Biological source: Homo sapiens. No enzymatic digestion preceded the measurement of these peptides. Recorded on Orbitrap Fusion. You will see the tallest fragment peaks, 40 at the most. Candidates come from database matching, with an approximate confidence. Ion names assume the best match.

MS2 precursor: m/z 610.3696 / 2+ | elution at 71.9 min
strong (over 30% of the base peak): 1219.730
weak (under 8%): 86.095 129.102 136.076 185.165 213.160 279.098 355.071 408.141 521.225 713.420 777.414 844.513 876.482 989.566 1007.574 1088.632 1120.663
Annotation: {"86.10": "imm(L/I)", "136.08": "imm(Y)", "185.17": "a2+", "213.16": "b2+", "844.51": "y7+", "989.57": "b8+", "1007.57": "y8+", "1088.63": "b9+", "1120.66": "y9+", "1219.73": "p+"}
Peptide candidates:
#1 VLYDELKKVI - near certain
Calculated mass: 1218.7224 Da; Organism: Homo sapiens; Observed mass: 1218.725 Da